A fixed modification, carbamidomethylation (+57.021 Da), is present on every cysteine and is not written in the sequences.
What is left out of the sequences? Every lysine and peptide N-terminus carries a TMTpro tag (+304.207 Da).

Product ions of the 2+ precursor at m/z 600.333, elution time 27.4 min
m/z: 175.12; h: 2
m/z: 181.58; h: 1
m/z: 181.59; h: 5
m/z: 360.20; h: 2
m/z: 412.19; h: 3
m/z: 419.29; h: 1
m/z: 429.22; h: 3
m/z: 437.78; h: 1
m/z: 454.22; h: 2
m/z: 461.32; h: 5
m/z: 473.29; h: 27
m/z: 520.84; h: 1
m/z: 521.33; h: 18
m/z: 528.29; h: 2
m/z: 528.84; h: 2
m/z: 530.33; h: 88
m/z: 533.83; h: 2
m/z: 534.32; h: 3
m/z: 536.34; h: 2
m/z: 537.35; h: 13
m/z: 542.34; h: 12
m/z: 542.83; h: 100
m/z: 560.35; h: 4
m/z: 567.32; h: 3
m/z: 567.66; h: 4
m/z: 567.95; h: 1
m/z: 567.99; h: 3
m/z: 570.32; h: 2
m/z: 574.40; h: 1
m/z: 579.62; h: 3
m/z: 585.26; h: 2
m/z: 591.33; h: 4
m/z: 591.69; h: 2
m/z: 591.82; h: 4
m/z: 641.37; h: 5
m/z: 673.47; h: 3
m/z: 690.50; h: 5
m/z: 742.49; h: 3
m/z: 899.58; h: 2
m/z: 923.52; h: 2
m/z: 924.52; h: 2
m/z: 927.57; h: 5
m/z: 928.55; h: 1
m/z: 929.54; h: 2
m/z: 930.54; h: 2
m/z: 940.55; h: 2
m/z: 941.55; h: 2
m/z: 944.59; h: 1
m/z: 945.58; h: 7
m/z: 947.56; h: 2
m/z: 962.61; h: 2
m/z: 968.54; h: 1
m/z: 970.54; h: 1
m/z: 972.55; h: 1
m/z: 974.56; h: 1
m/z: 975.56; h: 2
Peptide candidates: {"RIVS[Phospho]NAR": "90%"}
Molecular formula: C41[13C]7H88N15[15N]2O16P; Intensity explained: 10%; Backbone bonds with an ion: 5 of 6; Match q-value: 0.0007; Measured neutral mass: 1198.651 Da
Fragment matches:
m/z: 175.12; h: 2; ann: y1
m/z: 181.58; h: 1; ann: ?
m/z: 181.59; h: 5; ann: ?
m/z: 360.20; h: 2; ann: y3
m/z: 412.19; h: 3; ann: ?
m/z: 419.29; h: 1; ann: ?
m/z: 429.22; h: 3; ann: y4-H3PO4
m/z: 437.78; h: 1; ann: ?
m/z: 454.22; h: 2; ann: ?
m/z: 461.32; h: 5; ann: b1
m/z: 473.29; h: 27; ann: ?
m/z: 520.84; h: 1; ann: ?
m/z: 521.33; h: 18; ann: ?
m/z: 528.29; h: 2; ann: y5-H3PO4
m/z: 528.84; h: 2; ann: ?
m/z: 530.33; h: 88; ann: ?
m/z: 533.83; h: 2; ann: ?
m/z: 534.32; h: 3; ann: ?
m/z: 536.34; h: 2; ann: ?
m/z: 537.35; h: 13; ann: ?
m/z: 542.34; h: 12; ann: ?
m/z: 542.83; h: 100; ann: ?
m/z: 560.35; h: 4; ann: ?
m/z: 567.32; h: 3; ann: ?
m/z: 567.66; h: 4; ann: ?
m/z: 567.95; h: 1; ann: ?
m/z: 567.99; h: 3; ann: ?
m/z: 570.32; h: 2; ann: ?
m/z: 574.40; h: 1; ann: b2
m/z: 579.62; h: 3; ann: ?
m/z: 585.26; h: 2; ann: ?
m/z: 591.33; h: 4; ann: parent-H2O++
m/z: 591.69; h: 2; ann: ?
m/z: 591.82; h: 4; ann: parent-NH3++
m/z: 641.37; h: 5; ann: y6-H3PO4
m/z: 673.47; h: 3; ann: b3
m/z: 690.50; h: 5; ann: ?
m/z: 742.49; h: 3; ann: b4-H3PO4
m/z: 899.58; h: 2; ann: ?
m/z: 923.52; h: 2; ann: ?
m/z: 924.52; h: 2; ann: ?
m/z: 927.57; h: 5; ann: b6-H3PO4
m/z: 928.55; h: 1; ann: ?
m/z: 929.54; h: 2; ann: ?
m/z: 930.54; h: 2; ann: ?
m/z: 940.55; h: 2; ann: ?
m/z: 941.55; h: 2; ann: ?
m/z: 944.59; h: 1; ann: ?
m/z: 945.58; h: 7; ann: ?
m/z: 947.56; h: 2; ann: ?
m/z: 962.61; h: 2; ann: ?
m/z: 968.54; h: 1; ann: ?
m/z: 970.54; h: 1; ann: ?
m/z: 972.55; h: 1; ann: ?
m/z: 974.56; h: 1; ann: ?
m/z: 975.56; h: 2; ann: ?

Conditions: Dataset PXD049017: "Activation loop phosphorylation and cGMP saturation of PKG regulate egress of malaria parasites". The sample was obtained from Plasmodium falciparum 3D7. Saponin-lysed schizonts, urea extraction, LysC/trypsin digestion, TMTpro 18-plex labelling, SMOAC (TiO2 and Fe-NTA) phosphopeptide enrichment, high-pH reversed-phase fractionation; nanoLC on 50 cm EASY-Spray column, Orbitrap DDA with HCD MS2 and SPS MS3. Sample details: strain: 3D7; material: schizonts; treatment: compound 2 for 2 h then washout for 15 min; extract: phosphopeptides (SMOAC TiO2 and Fe-NTA), high pH reversed-phase fraction; tmt mix: PKG-GFP control, pkg T695A and pkg T695E lines (rapamycin treated), 3 biological x 2 technical replicates; fraction: 4. Protein cleavage by trypsin. Note that the data were acquired on Orbitrap Eclipse with CID fragmentation.